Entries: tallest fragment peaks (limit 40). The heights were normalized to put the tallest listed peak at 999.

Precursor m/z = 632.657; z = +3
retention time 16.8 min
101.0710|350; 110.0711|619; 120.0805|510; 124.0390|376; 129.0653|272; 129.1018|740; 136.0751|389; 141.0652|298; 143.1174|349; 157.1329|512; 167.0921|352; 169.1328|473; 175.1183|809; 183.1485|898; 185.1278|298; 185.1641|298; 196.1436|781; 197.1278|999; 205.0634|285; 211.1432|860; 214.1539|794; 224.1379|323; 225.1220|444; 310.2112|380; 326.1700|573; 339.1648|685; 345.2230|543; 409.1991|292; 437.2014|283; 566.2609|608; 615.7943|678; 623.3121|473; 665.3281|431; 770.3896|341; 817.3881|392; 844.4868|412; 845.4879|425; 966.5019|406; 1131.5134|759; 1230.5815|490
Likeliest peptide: QLDPLVVGQEH(cam)YDVAR, good
PTMs: carbamidomethylation on H11; Theoretical neutral mass: 1894.9537 Da; Share of listed intensity explained: 61%; Backbone bonds with an ion: 8 of 15; Observed mass: 1894.949 Da
Assigned peaks:
101.0710|350 (a1); 110.0711|619 (Imm-H); 120.0805|510 (?); 124.0390|376 (?); 129.0653|272 (?); 129.1018|740 (?); 136.0751|389 (Imm-Y); 141.0652|298 (?); 143.1174|349 (?); 157.1329|512 (?); 167.0921|352 (?); 169.1328|473 (?); 175.1183|809 (y1); 183.1485|898 (internal PL-28); 185.1278|298 (?); 185.1641|298 (?); 196.1436|781 (?); 197.1278|999 (?); 205.0634|285 (?); 211.1432|860 (internal PL); 214.1539|794 (a2); 224.1379|323 (b2-18); 225.1220|444 (b2-17); 310.2112|380 (internal PLV); 326.1700|573 (internal LDP); 339.1648|685 (b3-18); 345.2230|543 (y3); 409.1991|292 (y6(2+)); 437.2014|283 (b4-17); 566.2609|608 (y9(2+)); 615.7943|678 (y10(2+)); 623.3121|473 (y5); 665.3281|431 (y11(2+)); 770.3896|341 (y13(2+)); 817.3881|392 (y6); 844.4868|412 (?); 845.4879|425 (?); 966.5019|406 (?); 1131.5134|759 (y9); 1230.5815|490 (y10)

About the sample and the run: Cleaved with trypsin. MS2 spectra: HCD, acquired on Q Exactive HF.